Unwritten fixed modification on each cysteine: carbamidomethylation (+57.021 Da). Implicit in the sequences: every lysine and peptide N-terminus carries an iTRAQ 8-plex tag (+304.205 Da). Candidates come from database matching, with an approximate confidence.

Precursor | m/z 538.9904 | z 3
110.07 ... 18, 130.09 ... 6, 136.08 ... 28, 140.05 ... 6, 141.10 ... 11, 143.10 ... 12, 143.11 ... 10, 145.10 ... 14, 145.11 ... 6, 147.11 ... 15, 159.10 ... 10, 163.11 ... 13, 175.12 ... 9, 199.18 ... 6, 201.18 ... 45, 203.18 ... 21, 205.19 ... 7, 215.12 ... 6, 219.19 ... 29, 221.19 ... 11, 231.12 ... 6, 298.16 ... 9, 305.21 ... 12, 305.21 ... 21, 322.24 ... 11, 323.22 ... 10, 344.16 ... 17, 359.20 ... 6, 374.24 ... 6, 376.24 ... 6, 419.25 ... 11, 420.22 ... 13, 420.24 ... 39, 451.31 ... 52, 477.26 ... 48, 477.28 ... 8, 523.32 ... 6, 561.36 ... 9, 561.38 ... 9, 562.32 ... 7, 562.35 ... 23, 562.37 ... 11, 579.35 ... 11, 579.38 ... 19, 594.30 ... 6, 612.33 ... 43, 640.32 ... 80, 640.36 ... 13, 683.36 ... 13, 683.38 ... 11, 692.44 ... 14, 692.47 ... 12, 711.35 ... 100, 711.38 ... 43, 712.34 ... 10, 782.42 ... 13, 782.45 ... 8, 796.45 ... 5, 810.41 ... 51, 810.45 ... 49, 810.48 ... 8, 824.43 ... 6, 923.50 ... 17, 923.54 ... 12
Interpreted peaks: {"451.31": "y1", "579.38": "y2", "692.47": "y3", "420.24": "b1", "477.26": "b2", "640.32": "b3", "711.35": "b4", "810.41": "b5", "923.50": "b6", "561.36": "y2-H2O", "562.35": "y2-NH3", "612.33": "a3", "683.36": "a4", "136.08": "imm. Y"}
Matches:
1. DGYAVIIQK (confident)
Modifications: only the fixed ones
Elemental formula: C60[13C]14H123N17[15N]2O20
Calculated mass: 1613.9602 Da
Precursor error: -6.7 ppm
Matched intensity: 46%
Bond coverage: 8 of 8
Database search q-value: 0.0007
Residues whose order the peaks leave open: none

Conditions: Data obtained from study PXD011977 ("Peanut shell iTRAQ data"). The sample was obtained from Arachis hypogaea. Protein digestion was performed with trypsin. Instrument for these spectra: TripleTOF 5600.